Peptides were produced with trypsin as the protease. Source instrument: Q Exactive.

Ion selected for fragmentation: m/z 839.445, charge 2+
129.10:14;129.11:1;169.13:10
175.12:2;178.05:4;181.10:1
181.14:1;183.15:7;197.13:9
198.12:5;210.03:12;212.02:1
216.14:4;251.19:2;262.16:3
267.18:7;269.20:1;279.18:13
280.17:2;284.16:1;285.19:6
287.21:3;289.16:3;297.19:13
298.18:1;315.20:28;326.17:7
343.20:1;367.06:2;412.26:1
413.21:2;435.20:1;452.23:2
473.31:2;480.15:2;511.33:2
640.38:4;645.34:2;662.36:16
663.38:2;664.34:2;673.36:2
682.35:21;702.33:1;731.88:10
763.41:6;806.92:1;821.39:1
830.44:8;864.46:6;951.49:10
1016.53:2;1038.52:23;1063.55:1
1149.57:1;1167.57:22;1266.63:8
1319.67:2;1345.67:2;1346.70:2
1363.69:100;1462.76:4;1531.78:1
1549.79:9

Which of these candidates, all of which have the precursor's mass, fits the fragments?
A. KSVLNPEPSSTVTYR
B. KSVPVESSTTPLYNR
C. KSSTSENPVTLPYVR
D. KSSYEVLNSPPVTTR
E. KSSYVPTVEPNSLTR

KSVPVESSTTPLYNR, option B. Count the b and y ions that match: 8 for A, 21 for B, 5 for C, 5 for D and 6 for E.

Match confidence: 99%
Identified fragments: 175.12: y1; 289.16: y2; 452.23: y3; 662.36: y5; 763.41: y6; 864.46: y7; 951.49: y8; 1038.52: y9; 1167.57: y10; 1266.63: y11; 1363.69: y12; 682.35: y12++; 1462.76: y13; 731.88: y13++; 1549.79: y14; 216.14: b2; 315.20: b3; 412.26: b4; 511.33: b5; 640.38: b6; 1016.53: b10; 435.20: y3-NH3; 645.34: y5-NH3; 1345.67: y12-H2O; 1531.78: y14-H2O; 198.12: b2-H2O; 297.19: b3-H2O; 298.18: b3-NH3; 287.21: a3; 830.44: precursor-H2O++; 169.13: internal VP-CO; 197.13: internal VP; 284.16: internal SVP; 326.17: internal PVE; 413.21: internal PVES